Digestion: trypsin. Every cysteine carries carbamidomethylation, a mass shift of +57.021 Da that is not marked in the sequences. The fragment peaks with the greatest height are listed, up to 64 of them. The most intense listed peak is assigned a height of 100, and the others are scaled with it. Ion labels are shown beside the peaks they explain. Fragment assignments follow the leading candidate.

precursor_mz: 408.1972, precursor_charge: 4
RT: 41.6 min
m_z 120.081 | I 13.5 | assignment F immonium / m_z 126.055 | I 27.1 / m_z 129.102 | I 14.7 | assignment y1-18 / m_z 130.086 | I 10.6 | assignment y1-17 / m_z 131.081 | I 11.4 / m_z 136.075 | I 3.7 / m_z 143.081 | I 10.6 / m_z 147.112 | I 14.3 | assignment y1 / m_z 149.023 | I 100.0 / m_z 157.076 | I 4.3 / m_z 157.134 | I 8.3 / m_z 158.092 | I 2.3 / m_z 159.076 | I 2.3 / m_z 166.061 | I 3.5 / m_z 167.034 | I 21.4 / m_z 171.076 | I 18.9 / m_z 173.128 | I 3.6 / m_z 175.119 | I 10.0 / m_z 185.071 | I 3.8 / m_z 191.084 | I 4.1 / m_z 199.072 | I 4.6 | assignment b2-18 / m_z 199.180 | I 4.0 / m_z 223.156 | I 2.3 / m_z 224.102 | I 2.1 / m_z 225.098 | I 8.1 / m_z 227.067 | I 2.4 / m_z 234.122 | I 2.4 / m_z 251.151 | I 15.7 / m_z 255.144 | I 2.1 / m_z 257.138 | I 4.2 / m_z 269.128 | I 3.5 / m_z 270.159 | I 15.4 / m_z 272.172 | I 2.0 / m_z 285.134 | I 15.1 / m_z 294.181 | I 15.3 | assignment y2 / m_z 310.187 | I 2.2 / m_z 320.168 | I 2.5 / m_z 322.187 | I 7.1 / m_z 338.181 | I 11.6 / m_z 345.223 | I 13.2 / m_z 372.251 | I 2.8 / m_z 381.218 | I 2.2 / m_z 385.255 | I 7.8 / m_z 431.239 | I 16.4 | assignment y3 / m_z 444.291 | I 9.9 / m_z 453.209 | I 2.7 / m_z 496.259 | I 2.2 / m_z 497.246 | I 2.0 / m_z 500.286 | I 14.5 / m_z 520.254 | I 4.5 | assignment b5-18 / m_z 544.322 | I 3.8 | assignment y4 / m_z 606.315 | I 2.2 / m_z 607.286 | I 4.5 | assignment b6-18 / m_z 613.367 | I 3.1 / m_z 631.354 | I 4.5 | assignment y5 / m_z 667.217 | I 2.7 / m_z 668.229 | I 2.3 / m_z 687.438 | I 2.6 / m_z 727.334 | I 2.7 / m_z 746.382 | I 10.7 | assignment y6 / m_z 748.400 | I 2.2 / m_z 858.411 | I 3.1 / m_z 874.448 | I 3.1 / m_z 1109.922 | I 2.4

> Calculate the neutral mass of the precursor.
Applying (m/z − 1.00728) × 4 yields 1628.760 Da.

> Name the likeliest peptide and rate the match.
ESALHSMQDSLHFK, probability 99%

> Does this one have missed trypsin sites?
No, none.